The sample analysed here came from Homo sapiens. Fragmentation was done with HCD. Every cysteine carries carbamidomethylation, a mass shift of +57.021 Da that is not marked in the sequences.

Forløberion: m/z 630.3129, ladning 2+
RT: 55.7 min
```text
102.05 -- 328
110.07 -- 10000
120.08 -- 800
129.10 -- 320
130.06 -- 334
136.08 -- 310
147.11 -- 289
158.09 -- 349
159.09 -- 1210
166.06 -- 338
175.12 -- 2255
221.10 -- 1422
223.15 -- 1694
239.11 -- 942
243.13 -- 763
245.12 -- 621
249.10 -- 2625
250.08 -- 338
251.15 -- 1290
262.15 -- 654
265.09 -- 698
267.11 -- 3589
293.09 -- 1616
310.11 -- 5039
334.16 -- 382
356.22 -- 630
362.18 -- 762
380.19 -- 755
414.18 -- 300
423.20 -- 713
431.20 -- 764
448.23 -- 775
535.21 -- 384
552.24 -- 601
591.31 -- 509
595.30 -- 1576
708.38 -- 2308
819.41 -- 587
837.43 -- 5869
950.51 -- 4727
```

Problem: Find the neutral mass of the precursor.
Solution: First m/z − 1.00728, then × 2: 1258.611 Da.

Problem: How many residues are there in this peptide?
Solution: 9 residues.

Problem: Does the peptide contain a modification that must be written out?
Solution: Yes, namely carbamylation on the N-terminus.

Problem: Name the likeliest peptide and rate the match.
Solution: {"[+43.0058]-EHLELFWSR": 0.99}

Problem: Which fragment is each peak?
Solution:
mz,ion
110.07,imm. H
837.43,y6
310.11,b2
950.51,y7
708.38,y5
175.12,y1
223.15,int(HL-28)
595.30,y4
251.15,int(HL)
159.09,imm. W
120.08,imm. F
448.23,y3
431.20,y3-17
243.13,int(LE)
362.18,int(HLE-18)
380.19,int(HLE)
423.20,b3
262.15,y2
356.22,int(LEL)
245.12,y2-17
552.24,b4
819.41,y6-18
334.16,int(FW)
158.09,y1-17
102.05,imm. E